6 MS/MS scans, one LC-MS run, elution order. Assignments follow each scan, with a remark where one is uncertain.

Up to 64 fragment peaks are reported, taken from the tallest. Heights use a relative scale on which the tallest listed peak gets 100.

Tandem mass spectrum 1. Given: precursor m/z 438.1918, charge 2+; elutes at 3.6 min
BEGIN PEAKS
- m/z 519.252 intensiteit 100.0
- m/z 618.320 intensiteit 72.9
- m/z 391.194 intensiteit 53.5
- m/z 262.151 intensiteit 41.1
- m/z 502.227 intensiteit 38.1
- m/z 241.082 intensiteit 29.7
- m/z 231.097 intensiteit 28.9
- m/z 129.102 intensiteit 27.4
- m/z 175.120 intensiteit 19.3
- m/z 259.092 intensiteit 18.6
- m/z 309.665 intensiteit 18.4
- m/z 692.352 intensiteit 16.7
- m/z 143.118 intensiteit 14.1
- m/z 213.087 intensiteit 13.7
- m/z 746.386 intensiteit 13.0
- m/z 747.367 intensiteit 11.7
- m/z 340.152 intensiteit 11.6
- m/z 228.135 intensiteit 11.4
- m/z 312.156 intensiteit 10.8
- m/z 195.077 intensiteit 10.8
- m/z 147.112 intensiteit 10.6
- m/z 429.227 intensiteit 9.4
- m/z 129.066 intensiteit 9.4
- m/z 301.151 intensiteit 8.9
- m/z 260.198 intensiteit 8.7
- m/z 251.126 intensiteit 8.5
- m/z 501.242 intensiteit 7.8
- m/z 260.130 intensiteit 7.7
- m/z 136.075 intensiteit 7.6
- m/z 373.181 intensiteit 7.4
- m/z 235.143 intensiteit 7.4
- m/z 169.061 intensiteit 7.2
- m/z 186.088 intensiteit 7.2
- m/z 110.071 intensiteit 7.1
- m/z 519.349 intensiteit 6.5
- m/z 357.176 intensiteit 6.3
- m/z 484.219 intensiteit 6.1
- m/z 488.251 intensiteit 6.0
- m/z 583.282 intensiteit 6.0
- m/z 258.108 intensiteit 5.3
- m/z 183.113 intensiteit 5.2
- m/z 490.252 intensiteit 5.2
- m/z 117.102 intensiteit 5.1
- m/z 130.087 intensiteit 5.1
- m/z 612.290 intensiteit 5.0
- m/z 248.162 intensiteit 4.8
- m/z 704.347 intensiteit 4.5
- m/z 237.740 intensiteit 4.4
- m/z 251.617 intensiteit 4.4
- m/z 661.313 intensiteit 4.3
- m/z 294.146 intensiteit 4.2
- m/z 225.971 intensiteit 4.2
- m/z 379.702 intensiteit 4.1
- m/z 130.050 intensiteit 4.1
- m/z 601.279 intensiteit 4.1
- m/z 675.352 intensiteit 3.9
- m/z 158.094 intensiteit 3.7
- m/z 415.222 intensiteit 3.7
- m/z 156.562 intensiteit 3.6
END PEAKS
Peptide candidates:
#1 EEEPESR (moderate, 80%)
#2 another sequence or form (very weak, 20%)
Ions assigned: 175.12 y1, 262.15 y2, 391.19 y3, 488.25 y4, 259.09 b2, 158.09 y1-NH3, 373.18 y3-H2O, 241.08 b2-H2O, 231.10 a2

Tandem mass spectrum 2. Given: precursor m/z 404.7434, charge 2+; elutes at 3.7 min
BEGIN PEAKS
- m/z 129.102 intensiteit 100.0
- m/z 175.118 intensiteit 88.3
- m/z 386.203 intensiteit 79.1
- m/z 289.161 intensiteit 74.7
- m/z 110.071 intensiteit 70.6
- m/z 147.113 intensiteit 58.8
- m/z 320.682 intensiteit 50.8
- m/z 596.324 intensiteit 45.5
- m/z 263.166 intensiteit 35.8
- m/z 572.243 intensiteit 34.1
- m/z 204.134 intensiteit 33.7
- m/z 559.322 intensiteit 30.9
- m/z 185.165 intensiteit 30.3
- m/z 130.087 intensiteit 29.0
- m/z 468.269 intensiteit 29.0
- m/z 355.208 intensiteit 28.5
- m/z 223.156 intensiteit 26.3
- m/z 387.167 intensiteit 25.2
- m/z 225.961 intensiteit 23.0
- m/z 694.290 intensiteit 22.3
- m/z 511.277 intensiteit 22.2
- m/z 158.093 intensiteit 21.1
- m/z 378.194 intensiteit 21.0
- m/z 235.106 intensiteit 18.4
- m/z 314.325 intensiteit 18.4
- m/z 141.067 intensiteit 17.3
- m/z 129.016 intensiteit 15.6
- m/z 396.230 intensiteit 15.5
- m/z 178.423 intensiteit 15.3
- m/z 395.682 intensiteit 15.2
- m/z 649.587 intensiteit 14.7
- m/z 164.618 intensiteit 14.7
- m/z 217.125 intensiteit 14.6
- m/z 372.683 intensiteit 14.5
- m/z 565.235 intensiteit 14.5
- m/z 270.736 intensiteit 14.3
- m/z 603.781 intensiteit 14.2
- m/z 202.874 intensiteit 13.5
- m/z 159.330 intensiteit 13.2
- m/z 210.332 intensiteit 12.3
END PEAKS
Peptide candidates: not identified

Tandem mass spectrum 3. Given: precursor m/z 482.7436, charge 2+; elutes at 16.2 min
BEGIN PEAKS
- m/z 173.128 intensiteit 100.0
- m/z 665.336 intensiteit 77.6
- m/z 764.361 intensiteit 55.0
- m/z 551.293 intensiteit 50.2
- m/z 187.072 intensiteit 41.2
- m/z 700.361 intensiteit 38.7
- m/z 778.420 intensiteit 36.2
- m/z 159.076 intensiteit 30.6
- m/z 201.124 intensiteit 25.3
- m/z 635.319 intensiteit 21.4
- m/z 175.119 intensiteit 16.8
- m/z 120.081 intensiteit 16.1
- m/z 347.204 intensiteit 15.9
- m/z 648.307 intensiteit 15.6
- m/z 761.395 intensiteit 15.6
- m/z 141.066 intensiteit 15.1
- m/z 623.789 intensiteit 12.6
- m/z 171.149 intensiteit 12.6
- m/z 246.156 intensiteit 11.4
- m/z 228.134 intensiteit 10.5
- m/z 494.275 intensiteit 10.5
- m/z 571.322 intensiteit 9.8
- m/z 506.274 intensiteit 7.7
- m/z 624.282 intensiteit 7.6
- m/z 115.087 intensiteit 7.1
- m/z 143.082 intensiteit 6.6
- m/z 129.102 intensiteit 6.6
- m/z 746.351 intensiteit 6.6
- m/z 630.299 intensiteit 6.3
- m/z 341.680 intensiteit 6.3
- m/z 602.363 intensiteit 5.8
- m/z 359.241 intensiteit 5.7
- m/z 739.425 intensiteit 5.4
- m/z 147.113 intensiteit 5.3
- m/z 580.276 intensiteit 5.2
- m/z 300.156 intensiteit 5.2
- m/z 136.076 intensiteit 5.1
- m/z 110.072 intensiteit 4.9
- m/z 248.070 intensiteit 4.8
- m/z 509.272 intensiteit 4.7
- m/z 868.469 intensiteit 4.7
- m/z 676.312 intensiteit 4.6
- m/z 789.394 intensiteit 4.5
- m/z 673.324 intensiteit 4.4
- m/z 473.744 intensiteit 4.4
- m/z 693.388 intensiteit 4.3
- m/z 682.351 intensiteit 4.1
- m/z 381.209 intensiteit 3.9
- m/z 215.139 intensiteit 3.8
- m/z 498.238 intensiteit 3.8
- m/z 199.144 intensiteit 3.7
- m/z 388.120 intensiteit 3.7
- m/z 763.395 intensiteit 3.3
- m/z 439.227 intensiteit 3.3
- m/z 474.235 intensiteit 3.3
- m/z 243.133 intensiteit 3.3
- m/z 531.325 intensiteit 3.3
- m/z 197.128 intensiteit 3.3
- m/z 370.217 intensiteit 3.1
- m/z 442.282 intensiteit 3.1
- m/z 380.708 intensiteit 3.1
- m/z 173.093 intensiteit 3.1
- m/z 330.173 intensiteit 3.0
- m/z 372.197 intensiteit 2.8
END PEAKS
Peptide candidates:
#1 GELNGFTAR (strong, 90%)
Mass error: -4.9 ppm
Order not fixed by the main ion series: G1-E2
Ions assigned: 175.12 y1, 246.16 y2, 347.20 y3, 494.28 y4, 551.29 y5, 665.34 y6, 778.42 y7, 187.07 b2, 300.16 b3, 330.17 y3-NH3, 648.31 y6-NH3, 761.40 y7-NH3, 380.71 y7-H2O 2+, 159.08 a2, 473.74 prec-H2O 2+, 474.24 prec-NH3 2+, 173.09 internal-TA, 215.14 internal-EL-CO, 228.13 internal-LN, 243.13 internal-EL, 120.08 immonium F

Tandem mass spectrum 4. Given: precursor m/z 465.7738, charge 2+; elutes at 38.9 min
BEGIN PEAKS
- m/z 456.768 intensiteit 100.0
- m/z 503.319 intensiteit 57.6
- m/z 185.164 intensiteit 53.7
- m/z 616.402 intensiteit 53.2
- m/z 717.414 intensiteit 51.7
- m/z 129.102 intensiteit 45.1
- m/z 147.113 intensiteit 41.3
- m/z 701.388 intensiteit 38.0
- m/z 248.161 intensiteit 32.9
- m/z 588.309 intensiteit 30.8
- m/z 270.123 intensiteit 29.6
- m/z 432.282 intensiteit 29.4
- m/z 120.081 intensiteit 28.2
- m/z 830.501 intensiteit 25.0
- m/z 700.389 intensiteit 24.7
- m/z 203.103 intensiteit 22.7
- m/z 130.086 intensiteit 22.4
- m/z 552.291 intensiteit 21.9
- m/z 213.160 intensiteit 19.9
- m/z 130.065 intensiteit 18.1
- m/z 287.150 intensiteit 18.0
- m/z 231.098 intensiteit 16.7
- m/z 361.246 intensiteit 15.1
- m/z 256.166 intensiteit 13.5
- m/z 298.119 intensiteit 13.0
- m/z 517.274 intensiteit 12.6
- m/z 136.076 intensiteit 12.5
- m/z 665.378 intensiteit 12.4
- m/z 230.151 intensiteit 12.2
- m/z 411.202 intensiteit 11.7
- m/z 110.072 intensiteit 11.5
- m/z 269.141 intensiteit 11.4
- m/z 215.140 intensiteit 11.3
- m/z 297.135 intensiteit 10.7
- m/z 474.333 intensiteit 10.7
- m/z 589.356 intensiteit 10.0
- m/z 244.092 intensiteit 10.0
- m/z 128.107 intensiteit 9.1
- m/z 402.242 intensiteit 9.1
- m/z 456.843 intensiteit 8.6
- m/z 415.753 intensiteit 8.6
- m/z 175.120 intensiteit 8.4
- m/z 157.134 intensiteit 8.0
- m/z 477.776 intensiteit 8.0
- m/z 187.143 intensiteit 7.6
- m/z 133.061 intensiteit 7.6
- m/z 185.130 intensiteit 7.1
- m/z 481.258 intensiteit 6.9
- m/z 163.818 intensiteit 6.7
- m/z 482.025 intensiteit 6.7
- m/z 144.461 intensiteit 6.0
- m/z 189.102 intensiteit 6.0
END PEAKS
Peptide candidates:
#1 QWLAALTK (very strong, 98%)
Mass error: -0.4 ppm
Order not fixed by the main ion series: Q1-W2
Ions assigned: 147.11 y1, 248.16 y2, 361.25 y3, 432.28 y4, 503.32 y5, 616.40 y6, 129.10 y1-H2O, 130.09 y1-NH3, 230.15 y2-H2O, 297.14 b2-H2O, 298.12 b2-NH3, 411.20 b3-NH3, 481.26 b4-H2O, 552.29 b5-H2O, 665.38 b6-H2O, 287.15 a2, 456.77 prec-H2O 2+, 157.13 internal-LA-CO, 185.13 internal-LA, 187.14 internal-LT-CO, 215.14 internal-LT, 256.17 internal-LAA

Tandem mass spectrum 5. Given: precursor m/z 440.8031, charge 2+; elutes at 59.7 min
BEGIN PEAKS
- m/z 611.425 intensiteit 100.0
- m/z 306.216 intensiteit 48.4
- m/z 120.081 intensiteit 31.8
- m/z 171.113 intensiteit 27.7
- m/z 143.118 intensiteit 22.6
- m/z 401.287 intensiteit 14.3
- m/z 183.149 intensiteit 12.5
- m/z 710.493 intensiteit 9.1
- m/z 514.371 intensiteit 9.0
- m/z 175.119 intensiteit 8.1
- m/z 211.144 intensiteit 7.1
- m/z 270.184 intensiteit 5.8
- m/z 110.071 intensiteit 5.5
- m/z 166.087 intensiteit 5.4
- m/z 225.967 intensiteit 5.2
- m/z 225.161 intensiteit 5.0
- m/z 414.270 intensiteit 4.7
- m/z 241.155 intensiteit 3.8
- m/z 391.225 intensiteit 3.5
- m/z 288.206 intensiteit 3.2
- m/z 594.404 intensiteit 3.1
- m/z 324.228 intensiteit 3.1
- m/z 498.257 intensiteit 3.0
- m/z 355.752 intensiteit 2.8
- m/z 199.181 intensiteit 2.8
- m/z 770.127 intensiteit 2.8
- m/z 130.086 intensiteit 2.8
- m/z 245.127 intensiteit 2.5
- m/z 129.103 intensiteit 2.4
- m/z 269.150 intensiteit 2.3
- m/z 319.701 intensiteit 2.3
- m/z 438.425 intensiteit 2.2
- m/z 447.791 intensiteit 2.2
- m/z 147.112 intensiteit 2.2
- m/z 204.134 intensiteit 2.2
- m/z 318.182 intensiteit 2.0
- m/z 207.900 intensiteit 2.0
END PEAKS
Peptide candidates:
#1 GLVPILLR (strong, 95%)
Mass error: +1.2 ppm
Order not fixed by the main ion series: G1-L2
Ions assigned: 175.12 y1, 288.21 y2, 401.29 y3, 514.37 y4, 611.43 y5, 306.22 y5 2+, 710.49 y6, 355.75 y6 2+, 171.11 b2, 270.18 b3, 594.40 y5-NH3, 143.12 a2, 183.15 internal-PI-CO, 211.14 internal-PI, 324.23 internal-PIL

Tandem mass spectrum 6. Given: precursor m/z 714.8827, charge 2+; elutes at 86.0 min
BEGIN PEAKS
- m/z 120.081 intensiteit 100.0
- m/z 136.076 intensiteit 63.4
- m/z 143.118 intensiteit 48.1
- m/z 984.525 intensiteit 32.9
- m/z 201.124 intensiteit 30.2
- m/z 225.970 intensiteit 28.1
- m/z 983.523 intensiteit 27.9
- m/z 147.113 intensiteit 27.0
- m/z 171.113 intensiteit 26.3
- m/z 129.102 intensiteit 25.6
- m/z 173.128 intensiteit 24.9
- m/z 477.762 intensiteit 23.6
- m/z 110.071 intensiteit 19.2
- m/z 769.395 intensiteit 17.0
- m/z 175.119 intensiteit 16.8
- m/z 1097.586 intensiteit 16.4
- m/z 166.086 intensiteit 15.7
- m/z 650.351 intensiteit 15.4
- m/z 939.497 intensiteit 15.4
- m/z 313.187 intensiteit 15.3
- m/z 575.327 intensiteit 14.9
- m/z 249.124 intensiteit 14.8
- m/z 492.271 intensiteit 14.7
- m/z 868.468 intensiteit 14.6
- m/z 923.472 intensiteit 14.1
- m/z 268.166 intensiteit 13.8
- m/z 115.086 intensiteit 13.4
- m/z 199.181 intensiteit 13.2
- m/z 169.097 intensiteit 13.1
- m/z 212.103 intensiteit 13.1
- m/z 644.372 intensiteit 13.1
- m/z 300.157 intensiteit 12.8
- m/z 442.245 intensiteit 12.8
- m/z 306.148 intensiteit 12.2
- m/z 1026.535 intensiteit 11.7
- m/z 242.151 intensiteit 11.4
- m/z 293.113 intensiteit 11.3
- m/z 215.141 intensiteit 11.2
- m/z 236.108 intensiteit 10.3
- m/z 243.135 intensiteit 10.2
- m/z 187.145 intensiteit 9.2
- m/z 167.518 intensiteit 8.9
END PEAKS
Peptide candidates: unassigned

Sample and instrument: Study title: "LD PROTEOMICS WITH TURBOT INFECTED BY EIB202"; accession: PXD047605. Species sampled: Scophthalmus maximus. Recorded for this sample: material: liver lipid droplets; time: 48 hours post-injection; treatment: PBS injection (control). The enzyme used for digestion was trypsin. Peptides were fragmented with HCD and the spectra were recorded on Q Exactive HF.